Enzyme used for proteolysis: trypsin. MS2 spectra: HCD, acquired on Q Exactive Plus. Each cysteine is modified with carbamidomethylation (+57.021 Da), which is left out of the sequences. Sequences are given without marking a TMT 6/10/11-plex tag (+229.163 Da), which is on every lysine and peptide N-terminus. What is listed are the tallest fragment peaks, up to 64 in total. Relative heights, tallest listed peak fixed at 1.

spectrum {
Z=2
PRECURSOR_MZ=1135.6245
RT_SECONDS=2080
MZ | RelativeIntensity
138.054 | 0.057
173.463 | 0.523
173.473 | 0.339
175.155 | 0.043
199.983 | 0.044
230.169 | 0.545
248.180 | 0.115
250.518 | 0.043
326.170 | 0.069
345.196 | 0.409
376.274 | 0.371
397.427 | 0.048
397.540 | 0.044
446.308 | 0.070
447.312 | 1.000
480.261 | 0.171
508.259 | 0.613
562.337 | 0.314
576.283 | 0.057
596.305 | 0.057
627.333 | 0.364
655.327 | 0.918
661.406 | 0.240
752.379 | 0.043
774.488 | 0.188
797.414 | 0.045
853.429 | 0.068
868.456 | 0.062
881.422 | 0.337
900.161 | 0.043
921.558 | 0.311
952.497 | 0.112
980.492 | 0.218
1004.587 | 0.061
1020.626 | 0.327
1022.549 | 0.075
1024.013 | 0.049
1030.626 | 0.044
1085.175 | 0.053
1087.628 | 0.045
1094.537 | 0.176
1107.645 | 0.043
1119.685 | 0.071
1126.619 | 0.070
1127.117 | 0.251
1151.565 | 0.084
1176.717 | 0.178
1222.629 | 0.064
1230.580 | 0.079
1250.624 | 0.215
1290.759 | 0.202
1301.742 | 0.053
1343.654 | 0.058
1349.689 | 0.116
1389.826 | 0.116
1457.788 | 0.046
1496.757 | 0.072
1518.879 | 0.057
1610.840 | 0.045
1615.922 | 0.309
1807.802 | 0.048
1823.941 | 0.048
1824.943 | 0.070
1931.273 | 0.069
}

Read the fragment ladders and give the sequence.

The precursor has m/z 1135.6245 and charge 2+, which gives a neutral mass of 2269.234 Da.

y ladder from the C-terminus, baseline water + proton = 19.018:
y1 376.274: +357.256 = K(+229.16)
y2 447.312: +71.038 = A
y3 562.337: +115.025 = D
y4 661.406: +99.069 = V
y5 774.488: +113.082 = L/I
y6 921.558: +147.070 = F
y7 1020.626: +99.068 = V
y8 1119.685: +99.059 = V
y9 1176.717: +57.032 = G
y10 1290.759: +114.042 = N
y11 1389.826: +99.067 = V
y12 1518.879: +129.053 = E
y13 1615.922: +97.043 = P
What is left from the last y ion to MH+: 654.32 = unidentified residues

b series, reading in from the N-terminus, initial value a proton (1.007):
b1 345.196: +344.189 = D with the terminal +229.16
b2 508.259: +163.063 = Y
b3 655.327: +147.068 = F
b4 752.379: +97.052 = P
b5 881.422: +129.043 = E
b6 980.492: +99.070 = V
b7 1094.537: +114.045 = N
b(n) 1250.624: +156.087 = possibly R, or G + V (order not shown)
b(n) 1349.689: +99.065 = V
b(n) 1496.757: +147.068 = F
b(n) 1823.941: +327.184 = unidentified residues
MH+ less water exceeds the last b ion by 428.29, corresponding to possibly A + K(+229.16) (order not shown)

Calculated mass 2269.240 Da; matched peptide DYFPEVNGVVFLVDAK. The mass differences alone cannot distinguish L from I.

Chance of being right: 0.99
Annotated peaks: 230.169 intact tag; 326.170 int. PEV; 345.196 b(1); 376.274 y(1); 447.312 y(2); 480.261 a(2); 508.259 b(2); 562.337 y(3); 596.305 int. PEVNGV; 627.333 a(3); 655.327 b(3); 661.406 y(4); 752.379 b(4); 774.488 y(5); 853.429 a(5); 881.422 b(5); 921.558 y(6); 952.497 a(6); 980.492 b(6); 1020.626 y(7); 1094.537 b(7); 1119.685 y(8); 1126.619 p-H2O 2+; 1127.117 p-NH3 2+; 1176.717 y(9); 1222.629 a(9); 1250.624 b(9); 1290.759 y(10); 1349.689 b(10); 1389.826 y(11); 1496.757 b(11); 1518.879 y(12); 1615.922 y(13); 1823.941 b(14); 1824.943 b(14) isotope